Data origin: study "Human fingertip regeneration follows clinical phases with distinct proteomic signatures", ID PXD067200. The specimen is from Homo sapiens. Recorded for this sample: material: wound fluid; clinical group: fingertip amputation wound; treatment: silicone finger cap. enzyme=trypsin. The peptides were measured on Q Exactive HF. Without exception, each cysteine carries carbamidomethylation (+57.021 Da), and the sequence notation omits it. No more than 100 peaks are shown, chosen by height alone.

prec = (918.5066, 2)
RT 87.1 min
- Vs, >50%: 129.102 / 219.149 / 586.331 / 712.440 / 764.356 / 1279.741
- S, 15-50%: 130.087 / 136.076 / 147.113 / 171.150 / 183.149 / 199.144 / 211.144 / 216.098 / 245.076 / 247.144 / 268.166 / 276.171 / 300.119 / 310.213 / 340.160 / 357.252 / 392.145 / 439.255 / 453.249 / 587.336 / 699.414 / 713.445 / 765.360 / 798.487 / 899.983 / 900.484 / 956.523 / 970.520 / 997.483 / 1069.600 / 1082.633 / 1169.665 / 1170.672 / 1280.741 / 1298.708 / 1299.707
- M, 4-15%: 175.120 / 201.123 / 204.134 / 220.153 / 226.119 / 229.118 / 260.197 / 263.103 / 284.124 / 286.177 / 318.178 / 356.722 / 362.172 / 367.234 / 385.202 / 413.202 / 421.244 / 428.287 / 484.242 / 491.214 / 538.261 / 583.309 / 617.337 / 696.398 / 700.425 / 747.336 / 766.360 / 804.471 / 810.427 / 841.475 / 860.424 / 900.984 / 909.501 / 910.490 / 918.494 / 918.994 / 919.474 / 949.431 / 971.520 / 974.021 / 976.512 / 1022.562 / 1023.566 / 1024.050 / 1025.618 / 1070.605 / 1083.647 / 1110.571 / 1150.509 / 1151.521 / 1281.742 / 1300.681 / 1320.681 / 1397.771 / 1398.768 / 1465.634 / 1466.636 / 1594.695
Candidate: VVSVLT[Formyl]VLHQDWLNGK
Chance of being right: 40%
Measured neutral mass: 1834.999 Da
Identified fragments: 129.102 [y1-H2O]; 130.087 [y1-NH3]; 147.113 [y1]; 171.150 [a2]; 199.144 [b2]; 204.134 [y2]; 268.166 [b3-H2O]; 286.177 [b3]; 318.178 [y3]; 367.234 [b4-H2O]; 617.337 [y5]; 810.427 [y14-H2O++]; 860.424 [y7]; 909.501 [prec-H2O++]; 997.483 [y8]; 1110.571 [y9]; 1320.681 [y11-H2O]